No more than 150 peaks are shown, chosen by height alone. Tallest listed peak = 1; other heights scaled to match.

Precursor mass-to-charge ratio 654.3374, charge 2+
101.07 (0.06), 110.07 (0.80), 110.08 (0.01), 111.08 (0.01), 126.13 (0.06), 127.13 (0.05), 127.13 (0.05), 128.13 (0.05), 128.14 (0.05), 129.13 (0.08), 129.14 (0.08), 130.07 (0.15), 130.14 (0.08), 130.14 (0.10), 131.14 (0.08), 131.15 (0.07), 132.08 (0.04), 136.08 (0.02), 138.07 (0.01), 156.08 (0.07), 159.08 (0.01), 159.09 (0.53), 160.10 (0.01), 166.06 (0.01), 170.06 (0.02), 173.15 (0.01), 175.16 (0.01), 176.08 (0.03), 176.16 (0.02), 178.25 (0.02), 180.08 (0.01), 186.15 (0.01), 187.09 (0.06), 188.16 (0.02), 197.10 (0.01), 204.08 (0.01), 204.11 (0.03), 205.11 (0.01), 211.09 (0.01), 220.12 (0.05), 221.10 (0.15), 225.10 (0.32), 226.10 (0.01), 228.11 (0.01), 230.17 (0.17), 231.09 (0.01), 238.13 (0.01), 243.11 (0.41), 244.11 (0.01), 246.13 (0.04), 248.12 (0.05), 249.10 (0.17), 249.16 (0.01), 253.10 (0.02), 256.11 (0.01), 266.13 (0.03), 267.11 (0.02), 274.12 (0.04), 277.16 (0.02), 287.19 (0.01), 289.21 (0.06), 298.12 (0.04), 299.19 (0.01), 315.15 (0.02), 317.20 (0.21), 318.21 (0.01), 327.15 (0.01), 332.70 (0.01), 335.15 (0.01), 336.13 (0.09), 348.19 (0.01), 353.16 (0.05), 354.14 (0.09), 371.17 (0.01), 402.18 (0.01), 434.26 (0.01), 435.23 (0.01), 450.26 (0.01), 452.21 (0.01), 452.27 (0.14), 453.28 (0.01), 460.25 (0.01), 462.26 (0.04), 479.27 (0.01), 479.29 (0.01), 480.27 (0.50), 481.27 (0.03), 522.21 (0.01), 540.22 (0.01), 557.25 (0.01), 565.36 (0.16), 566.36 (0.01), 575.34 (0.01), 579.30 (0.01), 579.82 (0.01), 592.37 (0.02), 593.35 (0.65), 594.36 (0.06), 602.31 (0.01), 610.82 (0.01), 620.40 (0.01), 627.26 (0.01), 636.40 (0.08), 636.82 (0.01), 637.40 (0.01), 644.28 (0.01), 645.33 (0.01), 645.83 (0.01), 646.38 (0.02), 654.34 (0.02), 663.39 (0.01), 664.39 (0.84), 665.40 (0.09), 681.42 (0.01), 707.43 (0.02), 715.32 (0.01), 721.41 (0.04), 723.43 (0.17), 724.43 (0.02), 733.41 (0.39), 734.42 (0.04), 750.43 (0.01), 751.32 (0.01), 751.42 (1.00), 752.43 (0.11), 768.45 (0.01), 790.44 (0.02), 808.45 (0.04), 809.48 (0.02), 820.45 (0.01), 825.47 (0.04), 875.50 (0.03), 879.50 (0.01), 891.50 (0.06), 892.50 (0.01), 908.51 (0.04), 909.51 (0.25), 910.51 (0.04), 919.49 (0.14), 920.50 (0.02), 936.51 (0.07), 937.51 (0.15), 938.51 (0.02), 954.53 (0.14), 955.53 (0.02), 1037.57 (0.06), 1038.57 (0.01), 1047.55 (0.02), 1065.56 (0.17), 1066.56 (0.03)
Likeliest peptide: [TMT6plex]-SYLASWQHS (confidence 99%)
Molecular formula: C57[13C]4H87N14[15N]O17 | Calculated monoisotopic mass: 1306.6509 Da | Cleavages seen: 7 of 8 | Order not fixed by the main ion series: H8-S9
Peaks accounted for: 101.07: immonium Q; 110.07: immonium H; 111.08: immonium H 13C; 126.13: reporter ion; 127.13: reporter ion; 127.13: reporter ion; 128.13: reporter ion; 128.14: reporter ion; 129.13: reporter ion; 129.14: reporter ion; 130.14: reporter ion; 130.14: reporter ion; 131.14: reporter ion; 131.15: reporter ion; 136.08: immonium Y; 159.08: AS internal; 159.09: immonium W; 160.10: immonium W 13C; 225.10: y2-H2O; 226.10: y2-H2O 13C; 230.17: tag ion; 238.13: QH-CO internal; 243.11: y2; 244.11: y2 13C; 246.13: SW-CO internal; 249.16: YL-CO internal; 256.11: SW-H2O internal; 266.13: QH internal; 274.12: SW internal; 277.16: YL internal; 289.21: a1; 315.15: WQ internal; 317.20: b1; 318.21: b1 13C; 348.19: YLA internal; 353.16: y3-H2O; 354.14: y3-NH3; 371.17: y3; 402.18: SWQ internal; 435.23: YLAS internal; 452.21: WQH internal; 452.27: a2; 453.28: a2 13C; 462.26: b2-H2O; 480.27: b2; 481.27: b2 13C; 540.22: y4-NH3; 557.25: y4; 565.36: a3; 566.36: a3 13C; 575.34: b3-H2O; 593.35: b3; 594.36: b3 13C; 627.26: y5-NH3; 636.40: a4; 637.40: a4 13C; 644.28: y5; 645.33: parent-H2O(2+); 645.83: parent-NH3(2+); 646.38: b4-H2O; 654.34: parent(2+); 664.39: b4; 665.40: b4 13C; 715.32: y6; 723.43: a5; 724.43: a5 13C; 733.41: b5-H2O; 734.42: b5-H2O 13C; 751.42: b5; 752.43: b5 13C; 909.51: a6; 910.51: a6 13C; 919.49: b6-H2O; 920.50: b6-H2O 13C; 937.51: b6; 938.51: b6 13C; 1037.57: a7; 1038.57: a7 13C; 1047.55: b7-H2O; 1065.56: b7; 1066.56: b7 13C

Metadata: The sample derives from Desulfitobacterium hafniense DCB-2. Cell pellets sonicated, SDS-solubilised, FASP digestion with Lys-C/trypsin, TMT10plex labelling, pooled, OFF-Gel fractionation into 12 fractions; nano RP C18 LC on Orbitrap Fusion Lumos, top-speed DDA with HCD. The sample: strain: DCB-2; material: cells; extract: OFF-Gel peptide fraction; fraction: 10. Enzyme: trypsin. MS/MS on Orbitrap Fusion Lumos, fragmentation by HCD.